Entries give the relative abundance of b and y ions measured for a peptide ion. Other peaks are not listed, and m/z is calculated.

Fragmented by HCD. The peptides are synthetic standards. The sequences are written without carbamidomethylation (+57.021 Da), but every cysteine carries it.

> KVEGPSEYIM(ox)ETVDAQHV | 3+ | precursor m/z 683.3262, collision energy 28
pic 890.425 intensité 100 "b8";
pic 569.268 intensité 90 "y5";
pic 118.086 intensité 74 "y1";
pic 668.336 intensité 70 "y6";
pic 769.384 intensité 69 "y7";
pic 1003.509 intensité 65 "b9";
pic 898.427 intensité 65 "y8";
pic 727.362 intensité 62 "b7";
pic 255.145 intensité 53 "y2";
pic 1045.462 intensité 47 "y9";
pic 523.235 intensité 37 "y9++";
pic 965.946 intensité 36 "b17++";
pic 575.776 intensité 33 "b10++";
pic 454.241 intensité 33 "y4";
pic 690.821 intensité 19 "b12++";
pic 445.716 intensité 17 "b8++";
pic 598.320 intensité 15 "b6";
pic 579.777 intensité 15 "y10++";
pic 357.213 intensité 11 "b3";
pic 228.171 intensité 9 "b2"

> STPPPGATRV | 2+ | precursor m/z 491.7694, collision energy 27
pic 397.730 intensité 100 "y8++";
pic 349.203 intensité 11 "y7++";
pic 697.399 intensité 7 "y7";
pic 600.346 intensité 6 "y6";
pic 794.452 intensité 6 "y8";
pic 300.677 intensité 4 "y6++";
pic 189.087 intensité 2 "b2";
pic 503.294 intensité 1 "y5";
pic 383.193 intensité 1 "b4";
pic 448.253 intensité 1 "y9++";
pic 286.140 intensité 1 "b3";
pic 446.272 intensité 1 "y4";
pic 433.230 intensité 1 "b9++";
pic 118.086 intensité 1 "y1"

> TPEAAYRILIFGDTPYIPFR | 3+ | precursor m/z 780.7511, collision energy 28
pic 792.440 intensité 100 "y6";
pic 396.724 intensité 53 "y6++";
pic 508.282 intensité 36 "b9++";
pic 1065.536 intensité 36 "y9";
pic 1071.573 intensité 33 "y18++";
pic 419.240 intensité 33 "y3";
pic 724.383 intensité 33 "b13++";
pic 1212.605 intensité 31 "y10";
pic 1128.641 intensité 27 "b10";
pic 564.824 intensité 27 "b10++";
pic 1007.051 intensité 26 "y17++";
pic 971.533 intensité 26 "y16++";
pic 1015.557 intensité 23 "b9";
pic 893.488 intensité 23 "y7";
pic 199.108 intensité 20 "b2";
pic 774.906 intensité 16 "b14++";
pic 936.014 intensité 15 "y15++";
pic 451.740 intensité 14 "b8++";
pic 1008.515 intensité 13 "y8";
pic 328.150 intensité 13 "b3";
pic 695.388 intensité 12 "y5";
pic 902.473 intensité 11 "b8";
pic 532.324 intensité 11 "y4";
pic 638.358 intensité 10 "b11++";
pic 399.187 intensité 10 "b4";
pic 1447.758 intensité 10 "b13";
pic 1325.689 intensité 9 "y11";
pic 395.198 intensité 8 "b7++";
pic 1275.710 intensité 7 "b11";
pic 1548.806 intensité 6 "b14";
pic 447.248 intensité 6 "y7++";
pic 1120.099 intensité 6 "y19++";
pic 470.225 intensité 5 "b5";
pic 606.806 intensité 4 "y10++";
pic 175.119 intensité 4 "y1"

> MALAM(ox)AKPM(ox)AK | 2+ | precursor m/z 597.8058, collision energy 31
pic 203.085 intensité 100 "b2";
pic 879.443 intensité 70 "y8";
pic 496.767 intensité 68 "y9++";
pic 462.238 intensité 64 "y4";
pic 440.225 intensité 63 "y8++";
pic 316.169 intensité 53 "b3";
pic 661.370 intensité 45 "y6";
pic 808.406 intensité 44 "y7";
pic 532.286 intensité 38 "y10++";
pic 147.113 intensité 29 "y1";
pic 404.706 intensité 24 "y7++";
pic 992.527 intensité 22 "y9";
pic 590.333 intensité 10 "y5";
pic 387.206 intensité 8 "b4";
pic 1063.564 intensité 7 "y10";
pic 605.279 intensité 7 "b6"

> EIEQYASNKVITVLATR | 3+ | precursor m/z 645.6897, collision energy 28
pic 660.404 intensité 100 "y6";
pic 773.488 intensité 59 "y7";
pic 460.288 intensité 56 "y4";
pic 846.968 intensité 40 "y15++";
pic 636.885 intensité 38 "y12++";
pic 718.417 intensité 36 "y13++";
pic 347.204 intensité 34 "y3";
pic 559.356 intensité 30 "y5";
pic 243.134 intensité 21 "b2";
pic 872.556 intensité 21 "y8";
pic 782.446 intensité 20 "y14++";
pic 175.119 intensité 18 "y1";
pic 601.367 intensité 13 "y11++";
pic 276.167 intensité 7 "y2";
pic 1162.574 intensité 4 "b10";
pic 372.177 intensité 4 "b3";
pic 903.510 intensité 3 "y16++";
pic 581.791 intensité 2 "b10++";
pic 387.248 intensité 2 "y7++";
pic 280.182 intensité 2 "y5++"

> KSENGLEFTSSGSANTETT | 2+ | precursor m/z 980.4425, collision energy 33
pic 758.368 intensité 100 "b7";
pic 221.113 intensité 78 "y2";
pic 905.436 intensité 56 "b8";
pic 1006.484 intensité 42 "b9";
pic 629.325 intensité 36 "b6";
pic 120.066 intensité 29 "y1";
pic 1093.516 intensité 22 "b10";
pic 805.868 intensité 19 "b16++";
pic 1237.570 intensité 18 "b12";
pic 1395.639 intensité 15 "b14";
pic 1324.602 intensité 14 "b13";
pic 345.177 intensité 14 "b3";
pic 1180.548 intensité 14 "b11";
pic 451.203 intensité 10 "y4";
pic 216.134 intensité 9 "b2";
pic 503.746 intensité 9 "b9++";
pic 516.241 intensité 9 "b5";
pic 698.323 intensité 8 "b14++"

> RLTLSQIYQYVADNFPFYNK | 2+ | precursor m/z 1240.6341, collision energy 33
pic 668.340 intensité 100 "y5";
pic 261.156 intensité 33 "y2";
pic 1551.817 intensité 31 "b13";
pic 424.219 intensité 26 "y3";
pic 1266.684 intensité 23 "b10";
pic 1812.928 intensité 20 "b15";
pic 1103.621 intensité 20 "b9";
pic 929.452 intensité 18 "y7";
pic 633.846 intensité 18 "b10++";
pic 1365.753 intensité 16 "b11";
pic 975.562 intensité 15 "b8";
pic 1436.790 intensité 15 "b12";
pic 906.968 intensité 14 "b15++";
pic 1106.042 intensité 11 "y18++";
pic 147.113 intensité 11 "y1";
pic 812.499 intensité 11 "b7";
pic 815.409 intensité 10 "y6"

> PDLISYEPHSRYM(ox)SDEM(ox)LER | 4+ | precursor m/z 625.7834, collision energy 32
pic 213.087 intensité 100 "b2";
pic 841.867 intensité 91 "y13++";
pic 326.171 intensité 62 "b3";
pic 561.580 intensité 61 "y13+++";
pic 1031.436 intensité 57 "y16++";
pic 687.960 intensité 31 "y16+++";
pic 724.811 intensité 27 "y11++";
pic 693.324 intensité 24 "y5";
pic 175.119 intensité 22 "y1";
pic 725.654 intensité 20 "y17+++";
pic 793.340 intensité 19 "y12++";
pic 906.388 intensité 17 "y14++";
pic 987.920 intensité 17 "y15++";
pic 529.229 intensité 15 "y12+++";
pic 526.287 intensité 14 "b5";
pic 439.255 intensité 14 "b4";
pic 763.349 intensité 12 "y18+++";
pic 801.691 intensité 10 "y19+++";
pic 689.350 intensité 8 "b6";
pic 564.281 intensité 8 "y4";
pic 818.393 intensité 8 "b7";
pic 658.949 intensité 7 "y15+++";
pic 968.923 intensité 6 "b16++";
pic 417.246 intensité 4 "y3";
pic 1087.978 intensité 3 "y17++";
pic 729.854 intensité 3 "b12++"

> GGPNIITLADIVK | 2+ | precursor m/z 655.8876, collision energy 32
pic 872.545 intensité 100 "y8";
pic 759.461 intensité 66 "y7";
pic 212.103 intensité 37 "b3";
pic 439.230 intensité 23 "b5";
pic 326.146 intensité 21 "b4";
pic 985.629 intensité 17 "y9";
pic 545.329 intensité 15 "y5";
pic 658.413 intensité 15 "y6";
pic 598.866 intensité 11 "y11++";
pic 1099.672 intensité 11 "y10";
pic 147.113 intensité 9 "y1";
pic 627.377 intensité 9 "y12++";
pic 359.265 intensité 8 "y3";
pic 474.292 intensité 8 "y4";
pic 246.181 intensité 7 "y2";
pic 552.314 intensité 5 "b6";
pic 766.446 intensité 1 "b8"

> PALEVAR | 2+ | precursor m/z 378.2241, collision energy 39
pic 175.119 intensité 100 "y1";
pic 658.388 intensité 47 "y6";
pic 169.097 intensité 36 "b2";
pic 587.351 intensité 34 "y5";
pic 345.224 intensité 21 "y3";
pic 474.267 intensité 15 "y4";
pic 246.156 intensité 7 "y2"

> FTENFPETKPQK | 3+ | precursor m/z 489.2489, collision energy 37
pic 372.224 intensité 100 "y3";
pic 827.462 intensité 78 "y7";
pic 414.235 intensité 37 "y7++";
pic 601.367 intensité 25 "y5";
pic 730.409 intensité 18 "y6";
pic 249.123 intensité 13 "b2";
pic 500.319 intensité 12 "y4";
pic 147.113 intensité 11 "y1";
pic 492.209 intensité 8 "b4";
pic 974.531 intensité 6 "y8";
pic 275.171 intensité 5 "y2";
pic 1088.573 intensité 4 "y9";
pic 487.769 intensité 4 "y8++";
pic 639.277 intensité 4 "b5";
pic 378.166 intensité 1 "b3";
pic 659.836 intensité 1 "y11++"

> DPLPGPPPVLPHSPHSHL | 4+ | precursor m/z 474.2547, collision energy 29
pic 132.102 intensité 100 "y1";
pic 480.245 intensité 75 "b5";
pic 456.228 intensité 66 "y8++";
pic 610.830 intensité 62 "y11++";
pic 659.357 intensité 50 "y12++";
pic 911.448 intensité 26 "y8";
pic 577.298 intensité 24 "b6";
pic 213.087 intensité 19 "b2";
pic 326.171 intensité 18 "b3";
pic 472.258 intensité 18 "y13+++";
pic 512.770 intensité 16 "y9++";
pic 590.305 intensité 15 "y5";
pic 407.701 intensité 14 "y7++";
pic 523.616 intensité 13 "y15+++";
pic 269.161 intensité 11 "y2";
pic 677.337 intensité 9 "y6";
pic 562.304 intensité 9 "y10++";
pic 356.193 intensité 8 "y3";
pic 707.883 intensité 8 "y13++";
pic 870.472 intensité 7 "b9";
pic 736.394 intensité 7 "y14++";
pic 439.907 intensité 6 "y12+++";
pic 407.556 intensité 6 "y11+++"